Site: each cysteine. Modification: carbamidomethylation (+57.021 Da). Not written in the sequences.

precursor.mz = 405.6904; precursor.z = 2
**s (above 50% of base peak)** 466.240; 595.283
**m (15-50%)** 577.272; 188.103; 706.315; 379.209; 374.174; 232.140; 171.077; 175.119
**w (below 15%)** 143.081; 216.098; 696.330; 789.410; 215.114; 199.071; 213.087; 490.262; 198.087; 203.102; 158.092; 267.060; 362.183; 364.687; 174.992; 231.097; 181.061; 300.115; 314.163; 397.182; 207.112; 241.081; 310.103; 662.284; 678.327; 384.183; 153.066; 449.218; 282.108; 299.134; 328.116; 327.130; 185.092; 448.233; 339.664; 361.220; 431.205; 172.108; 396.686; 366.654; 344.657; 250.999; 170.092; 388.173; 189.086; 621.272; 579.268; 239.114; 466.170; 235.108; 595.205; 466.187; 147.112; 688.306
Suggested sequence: NTESFGR 99%
PTMs: none
Theoretical neutral mass: 809.3668 Da
Precursor error: -0.7 ppm
Share of listed intensity explained: 65%
Organism: Bdellovibrio bacteriovorus
Precursor neutral mass: 809.366 Da
Order not fixed by the main ion series: none
Ions assigned: 158.092 y_1-NH3 | 175.119 y_1 | 188.103 a_2 | 198.087 b_2-H2O | 199.071 b_2-NH3 | 203.102 int(TE-CO) | 207.112 int(SF-CO) | 213.087 int(TE-H2O) | 215.114 y_2-NH3 | 216.098 b_2 | 231.097 int(TE) | 232.140 y_2 | 235.108 int(SF) | 327.130 b_3-H2O | 328.116 b_3-NH3 | 339.664 y_6-H2O²⁺ | 362.183 y_3-NH3 | 379.209 y_3 | 396.686 precursor-H2O²⁺ | 448.233 y_4-H2O | 449.218 y_4-NH3 | 466.240 y_4 | 577.272 y_5-H2O | 595.283 y_5 | 696.330 y_6

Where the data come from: Proteins were cut into peptides with trypsin. Method used for fragmentation: HCD.